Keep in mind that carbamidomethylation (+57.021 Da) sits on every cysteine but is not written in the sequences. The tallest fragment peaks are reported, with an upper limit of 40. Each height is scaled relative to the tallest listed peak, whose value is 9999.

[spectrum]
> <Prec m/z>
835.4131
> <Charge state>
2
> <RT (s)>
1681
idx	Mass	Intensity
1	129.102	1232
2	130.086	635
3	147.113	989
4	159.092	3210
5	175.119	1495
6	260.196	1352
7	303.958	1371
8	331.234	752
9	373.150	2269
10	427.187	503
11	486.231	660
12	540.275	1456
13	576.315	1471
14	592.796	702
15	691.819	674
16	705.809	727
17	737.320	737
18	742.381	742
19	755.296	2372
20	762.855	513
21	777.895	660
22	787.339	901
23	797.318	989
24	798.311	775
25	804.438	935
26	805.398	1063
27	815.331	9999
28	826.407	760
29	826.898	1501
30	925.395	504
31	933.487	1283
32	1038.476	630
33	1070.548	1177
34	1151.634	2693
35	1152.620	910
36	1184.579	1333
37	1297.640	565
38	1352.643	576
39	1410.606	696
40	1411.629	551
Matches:
1. DAWLNHKNECAAIK: very high
PTMs: only the fixed ones; Chemical formula: C72H112N22O22S; Monoisotopic mass: 1668.8042 Da; Precursor mass error: +4.4 ppm; Order not shown by the fragments: N8-A11
Peak annotations: [(129.102, "y1-H2O"), (130.086, "y1-NH3"), (147.113, "y1"), (159.092, "immonium W"), (260.196, "y2"), (331.234, "y3"), (373.150, "b3"), (486.231, "b4"), (592.796, "y10^2"), (705.809, "b12^2"), (742.381, "y12^2"), (777.895, "y13^2"), (805.398, "y7"), (826.407, "prec-H2O^2"), (826.898, "prec-NH3^2"), (933.487, "y8"), (1070.548, "y9"), (1184.579, "y10"), (1410.606, "b12")]

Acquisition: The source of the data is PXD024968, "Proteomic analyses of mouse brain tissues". The sample under study is from Mus musculus. Cleaved with trypsin. Mass spectrometer Q Exactive HF, fragmentation HCD.